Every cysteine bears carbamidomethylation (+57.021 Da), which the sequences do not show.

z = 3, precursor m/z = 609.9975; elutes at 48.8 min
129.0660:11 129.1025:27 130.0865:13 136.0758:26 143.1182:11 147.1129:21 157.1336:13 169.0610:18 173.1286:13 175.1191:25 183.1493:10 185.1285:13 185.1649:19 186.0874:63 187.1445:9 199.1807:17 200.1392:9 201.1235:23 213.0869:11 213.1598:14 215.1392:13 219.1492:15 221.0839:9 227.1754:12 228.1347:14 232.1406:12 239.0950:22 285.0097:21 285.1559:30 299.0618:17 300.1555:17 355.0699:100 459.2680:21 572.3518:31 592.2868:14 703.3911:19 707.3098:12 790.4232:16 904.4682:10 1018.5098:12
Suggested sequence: GQVILADINNSMLNIGR, probability 0.99
Calculated mass: 1826.9673 Da; Precursor mass error: +1.9 ppm; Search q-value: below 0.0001; Taxon: Aliivibrio salmonicida; Order taken from the database: G1-Q2, I4-I8, N14-I15
Ions assigned: 169.0610: b2-NH3, 175.1191: y1, 186.0874: b2, 232.1406: y2, 285.1559: b3, 300.1555: internal-LAD, 459.2680: y4, 572.3518: y5, 703.3911: y6, 790.4232: y7, 904.4682: y8, 1018.5098: y9

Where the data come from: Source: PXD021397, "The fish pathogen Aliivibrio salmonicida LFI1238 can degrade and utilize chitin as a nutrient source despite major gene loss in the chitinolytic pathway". The sample material stems from Aliivibrio salmonicida LFI1238. The sample: strain: LFI1238; medium: minimal medium with 1% beta-chitin as sole carbon source; time: mid-exponential phase. Proteolysis: trypsin. MS/MS on Q Exactive, fragmentation by HCD.